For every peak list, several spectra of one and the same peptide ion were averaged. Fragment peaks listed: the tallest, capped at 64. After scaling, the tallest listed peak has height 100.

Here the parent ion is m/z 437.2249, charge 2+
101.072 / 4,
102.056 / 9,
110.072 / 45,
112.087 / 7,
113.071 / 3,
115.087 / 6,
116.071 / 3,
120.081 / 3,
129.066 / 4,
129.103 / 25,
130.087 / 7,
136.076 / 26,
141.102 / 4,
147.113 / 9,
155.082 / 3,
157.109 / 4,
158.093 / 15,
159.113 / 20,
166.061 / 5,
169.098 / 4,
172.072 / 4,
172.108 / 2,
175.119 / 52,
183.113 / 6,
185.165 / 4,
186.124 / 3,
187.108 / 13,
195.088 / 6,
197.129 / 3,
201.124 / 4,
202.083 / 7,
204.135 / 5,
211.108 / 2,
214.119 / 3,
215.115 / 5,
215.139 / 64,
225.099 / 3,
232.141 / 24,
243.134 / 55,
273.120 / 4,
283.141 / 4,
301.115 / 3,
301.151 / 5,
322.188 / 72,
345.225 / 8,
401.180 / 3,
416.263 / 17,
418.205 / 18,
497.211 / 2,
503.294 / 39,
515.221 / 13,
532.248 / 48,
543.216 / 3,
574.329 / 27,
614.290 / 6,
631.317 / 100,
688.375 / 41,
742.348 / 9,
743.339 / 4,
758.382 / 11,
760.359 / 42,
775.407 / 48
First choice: IEVNGEGR
Confidence: 99%
Mods: none
Chemical formula: C35H60N12O14
Theoretical neutral mass: 872.4352 Da
Intensity explained: 49%
Taxon: Escherichia coli
Fragment ions:
101.072 / 4 unassigned,
102.056 / 9 imm(E),
110.072 / 45 unassigned,
112.087 / 7 imm(R-NH3),
113.071 / 3 unassigned,
115.087 / 6 unassigned,
116.071 / 3 unassigned,
120.081 / 3 unassigned,
129.066 / 4 unassigned,
129.103 / 25 unassigned,
130.087 / 7 unassigned,
136.076 / 26 unassigned,
141.102 / 4 unassigned,
147.113 / 9 unassigned,
155.082 / 3 unassigned,
157.109 / 4 y1-H2O,
158.093 / 15 y1-NH3,
159.113 / 20 unassigned,
166.061 / 5 unassigned,
169.098 / 4 unassigned,
172.072 / 4 internal NG,
172.108 / 2 unassigned,
175.119 / 52 y1,
183.113 / 6 unassigned,
185.165 / 4 unassigned,
186.124 / 3 internal VN-CO,
187.108 / 13 unassigned,
195.088 / 6 unassigned,
197.129 / 3 unassigned,
201.124 / 4 unassigned,
202.083 / 7 unassigned,
204.135 / 5 unassigned,
211.108 / 2 unassigned,
214.119 / 3 internal VN,
215.115 / 5 y2-NH3,
215.139 / 64 a2,
225.099 / 3 unassigned,
232.141 / 24 y2,
243.134 / 55 b2,
273.120 / 4 unassigned,
283.141 / 4 unassigned,
301.115 / 3 internal NGE,
301.151 / 5 unassigned,
322.188 / 72 unassigned,
345.225 / 8 unassigned,
401.180 / 3 y4-NH3,
416.263 / 17 unassigned,
418.205 / 18 y4,
497.211 / 2 unassigned,
503.294 / 39 unassigned,
515.221 / 13 y5-NH3,
532.248 / 48 y5,
543.216 / 3 unassigned,
574.329 / 27 unassigned,
614.290 / 6 y6-NH3,
631.317 / 100 y6,
688.375 / 41 unassigned,
742.348 / 9 y7-H2O,
743.339 / 4 y7-NH3,
758.382 / 11 unassigned,
760.359 / 42 y7,
775.407 / 48 unassigned

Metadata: Species: Escherichia coli. How were the ions fragmented? By HCD.